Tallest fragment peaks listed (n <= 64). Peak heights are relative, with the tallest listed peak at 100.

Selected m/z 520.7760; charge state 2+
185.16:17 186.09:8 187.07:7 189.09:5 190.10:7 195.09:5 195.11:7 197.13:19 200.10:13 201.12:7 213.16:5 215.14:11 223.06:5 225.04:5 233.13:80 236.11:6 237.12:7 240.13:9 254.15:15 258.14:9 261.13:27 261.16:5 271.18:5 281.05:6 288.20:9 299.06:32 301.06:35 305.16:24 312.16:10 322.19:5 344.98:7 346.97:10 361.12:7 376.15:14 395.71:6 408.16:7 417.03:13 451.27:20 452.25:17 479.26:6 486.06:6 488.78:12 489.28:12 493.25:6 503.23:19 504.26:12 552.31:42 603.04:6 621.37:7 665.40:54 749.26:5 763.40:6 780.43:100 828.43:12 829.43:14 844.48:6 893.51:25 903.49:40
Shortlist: {"M[Oxidation]LDITYIR": "firm"}
Monoisotopic mass: 1039.5372 Da | Matched intensity: 50% | Bond coverage: 6 of 7 | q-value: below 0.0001 | Source protein: Serine--tRNA ligase (serS, Q8KES6) | Protein's organism: Chlorobaculum tepidum | Order not fixed by the main ion series: I7-R8
Ions assigned:
197.13 → b2-CH4SO+
215.14 → IT internal
233.13 → a2+
261.13 → b2+
271.18 → y2-NH3+
288.20 → y2+
312.16 → b3-CH4SO+
376.15 → b3+
451.27 → y3+
488.78 → precursor-CH4SO++
489.28 → precursor-CH4SO++ M+1
552.31 → y4+
665.40 → y5+
763.40 → y6-NH3+
780.43 → y6+
893.51 → y7+

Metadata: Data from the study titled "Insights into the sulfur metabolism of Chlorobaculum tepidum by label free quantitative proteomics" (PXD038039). This one is from Chlorobaculum tepidum TLS. The proteins underwent trypsin digestion. Fragmentation type: HCD.